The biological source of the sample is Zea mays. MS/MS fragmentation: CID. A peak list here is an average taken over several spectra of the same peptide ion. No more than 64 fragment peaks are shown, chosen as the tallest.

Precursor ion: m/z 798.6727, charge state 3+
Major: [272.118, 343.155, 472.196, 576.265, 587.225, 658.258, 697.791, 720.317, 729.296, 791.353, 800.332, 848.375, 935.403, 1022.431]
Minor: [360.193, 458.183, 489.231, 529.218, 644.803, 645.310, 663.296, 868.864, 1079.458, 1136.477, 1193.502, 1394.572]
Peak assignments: y4 at 360.193; y5 +E at 489.231; y6 +S at 576.265; y7 +S at 663.296; y8 +G at 720.317; y9 +A at 791.353; y10 +G at 848.375; y11 +S at 935.403; y12 +S at 1022.431; y13 +G at 1079.458; y14 +G at 1136.477; y15 +G at 1193.502; y18 +GGS at 1394.572; y18²⁺ at 697.791; y22²⁺ at 868.864; b3 +(+42.01)-SAA at 272.118; b4 +A at 343.155; b5 +E at 472.196; b6 +D at 587.225; b7 +A at 658.258; b8 +A at 729.296; b9 +A at 800.332
Matches: {"(+42.01)-SAAAEDAAAAEGGSGGGSSGAGSSEGGAR": "confident"}
Elemental formula: C90H144N32O45
Share of listed intensity explained: 91%
Bonds covered: 20 of 28